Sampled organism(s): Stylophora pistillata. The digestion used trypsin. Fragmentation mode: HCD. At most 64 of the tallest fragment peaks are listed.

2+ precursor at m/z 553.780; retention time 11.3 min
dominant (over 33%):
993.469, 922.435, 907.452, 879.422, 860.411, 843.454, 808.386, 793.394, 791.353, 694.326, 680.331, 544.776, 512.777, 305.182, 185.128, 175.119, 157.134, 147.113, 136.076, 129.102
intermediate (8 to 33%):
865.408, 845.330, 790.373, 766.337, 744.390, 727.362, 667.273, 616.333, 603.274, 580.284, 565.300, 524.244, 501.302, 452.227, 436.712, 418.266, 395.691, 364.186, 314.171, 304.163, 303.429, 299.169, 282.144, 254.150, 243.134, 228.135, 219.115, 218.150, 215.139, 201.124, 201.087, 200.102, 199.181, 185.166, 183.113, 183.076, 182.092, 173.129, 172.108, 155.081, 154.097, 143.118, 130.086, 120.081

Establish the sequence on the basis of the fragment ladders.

Precursor m/z 553.780 at 2+ works out to 1105.545 Da neutral mass.

Stepping through the y ions from the C-terminus, beginning from water plus a proton (19.018):
y1 147.113: +128.095 = K
y2 218.150: +71.037 = A
y3 305.182: +87.032 = S
y4 418.266: +113.084 = L/I
y5 565.300: +147.034 = M(+15.99)
y6 680.331: +115.031 = D
y7 808.386: +128.055 = Q
y8 907.452: +99.066 = V
The last y ion falls 199.10 short of MH+, which corresponds to tentatively A + Q, order unknown

b ladder, starting at 1.007 for a proton, read from the N-terminus:
b2 200.102: +199.095 = tentatively A + Q, order unknown
b3 299.169: +99.067 = V

The steps fix [199.095 Da]VQDM(ox)LSAK, where a mass stands for residues that they leave open. Each L may be isoleucine.

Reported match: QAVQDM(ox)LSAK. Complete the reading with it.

The gap of 199.095 is QA, calculated 199.096.
The peptide's calculated mass is 1105.544 Da.

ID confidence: 0.99
Assignments:
y1-H2O 129.10
y1-NH3 130.09
y1 147.11
a2 172.11
b2-H2O 182.09
b2-NH3 183.08
b2 200.10
y2-NH3 201.12
y2 218.15
b3-NH3 282.14
b3 299.17
y3 305.18
y7-H2O++ 395.69
y4 418.27
y5-CH4SO 501.30
b5-H2O 524.24
prec-H2O++ 544.78
y5 565.30
y6-CH4SO 616.33
y6 680.33
y7-CH4SO 744.39
y7-H2O 790.37
y7-NH3 791.35
y7 808.39
y8-CH4SO 843.45
y8 907.45